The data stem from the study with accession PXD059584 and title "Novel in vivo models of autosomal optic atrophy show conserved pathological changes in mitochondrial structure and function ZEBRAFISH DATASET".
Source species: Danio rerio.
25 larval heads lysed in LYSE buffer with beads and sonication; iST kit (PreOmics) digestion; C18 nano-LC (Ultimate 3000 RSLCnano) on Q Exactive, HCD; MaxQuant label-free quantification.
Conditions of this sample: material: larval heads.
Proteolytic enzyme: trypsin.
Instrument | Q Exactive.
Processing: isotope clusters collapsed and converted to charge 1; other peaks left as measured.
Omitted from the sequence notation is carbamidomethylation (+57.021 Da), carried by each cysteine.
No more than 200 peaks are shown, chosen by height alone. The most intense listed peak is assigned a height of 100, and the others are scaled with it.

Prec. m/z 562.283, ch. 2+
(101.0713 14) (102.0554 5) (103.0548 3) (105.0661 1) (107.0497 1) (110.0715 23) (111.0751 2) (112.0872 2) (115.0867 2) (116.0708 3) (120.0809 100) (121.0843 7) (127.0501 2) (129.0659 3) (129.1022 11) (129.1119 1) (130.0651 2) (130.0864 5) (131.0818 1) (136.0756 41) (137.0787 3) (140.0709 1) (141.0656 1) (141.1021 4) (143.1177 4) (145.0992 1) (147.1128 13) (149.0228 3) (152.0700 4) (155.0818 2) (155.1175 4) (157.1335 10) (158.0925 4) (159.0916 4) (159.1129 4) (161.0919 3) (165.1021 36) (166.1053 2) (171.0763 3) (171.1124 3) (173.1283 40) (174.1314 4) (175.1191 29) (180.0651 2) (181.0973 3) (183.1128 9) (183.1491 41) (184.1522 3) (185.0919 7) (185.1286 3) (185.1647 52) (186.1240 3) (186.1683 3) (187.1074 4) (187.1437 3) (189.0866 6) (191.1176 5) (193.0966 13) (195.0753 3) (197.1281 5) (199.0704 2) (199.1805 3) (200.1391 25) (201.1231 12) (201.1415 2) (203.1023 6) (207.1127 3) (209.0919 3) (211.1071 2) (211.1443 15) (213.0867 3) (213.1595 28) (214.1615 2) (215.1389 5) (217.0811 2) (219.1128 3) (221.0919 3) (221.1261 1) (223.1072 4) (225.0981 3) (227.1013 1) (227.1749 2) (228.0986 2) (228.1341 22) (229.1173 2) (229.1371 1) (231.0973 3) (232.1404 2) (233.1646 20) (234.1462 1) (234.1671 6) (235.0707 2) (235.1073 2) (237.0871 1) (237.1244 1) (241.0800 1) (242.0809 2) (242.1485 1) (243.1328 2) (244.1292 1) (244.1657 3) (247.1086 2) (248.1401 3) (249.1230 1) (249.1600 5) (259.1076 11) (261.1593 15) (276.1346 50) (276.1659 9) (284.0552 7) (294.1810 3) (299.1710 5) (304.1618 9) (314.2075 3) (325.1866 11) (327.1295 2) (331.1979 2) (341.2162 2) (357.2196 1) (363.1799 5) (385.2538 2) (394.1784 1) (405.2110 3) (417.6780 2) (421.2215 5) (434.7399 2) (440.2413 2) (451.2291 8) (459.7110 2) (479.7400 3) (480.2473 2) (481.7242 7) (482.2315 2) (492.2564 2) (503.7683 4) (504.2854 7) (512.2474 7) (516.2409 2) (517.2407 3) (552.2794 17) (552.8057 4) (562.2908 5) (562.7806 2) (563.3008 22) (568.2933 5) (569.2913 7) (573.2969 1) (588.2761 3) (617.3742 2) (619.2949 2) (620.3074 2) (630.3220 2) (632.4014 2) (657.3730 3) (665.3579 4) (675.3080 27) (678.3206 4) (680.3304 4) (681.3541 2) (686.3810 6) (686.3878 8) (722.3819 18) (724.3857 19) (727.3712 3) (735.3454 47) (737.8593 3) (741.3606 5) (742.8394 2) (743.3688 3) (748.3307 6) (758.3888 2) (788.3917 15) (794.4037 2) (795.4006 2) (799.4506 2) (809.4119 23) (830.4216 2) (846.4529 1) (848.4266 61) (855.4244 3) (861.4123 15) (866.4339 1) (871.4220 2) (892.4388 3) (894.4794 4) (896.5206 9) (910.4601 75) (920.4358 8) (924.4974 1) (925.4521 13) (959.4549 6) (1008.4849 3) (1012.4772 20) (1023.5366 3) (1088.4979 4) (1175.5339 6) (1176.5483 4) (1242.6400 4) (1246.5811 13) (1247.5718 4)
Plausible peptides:
  FQIGDTVMGR: very high, 99%
PTMs: none
Chemical formula: C48H78N14O15S
Calculated mass: 1122.5492 Da
Share of listed intensity explained: 23%
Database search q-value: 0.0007
Source protein: Delta(14)-sterol reductase LBR (lbr, A0A8M9PP65)
Protein positions: 6-15
Annotated peaks: 101.0713 = immonium Q, 112.0872 = immonium R-NH3, 120.0809 = immonium F, 121.0843 = immonium F isotope, 129.1119 = immonium R, 158.0925 = y1-NH3, 175.1191 = y1, 232.1404 = y2, 248.1401 = a2, 259.1076 = b2-NH3, 276.1346 = b2, 299.1710 = internal QIG, 363.1799 = y3, 479.7400 = y9-H2O++, 678.3206 = y6, 735.3454 = y7, 743.3688 = b7-H2O, 830.4216 = y8-H2O, 848.4266 = y8, 892.4388 = b8, 959.4549 = y9-NH3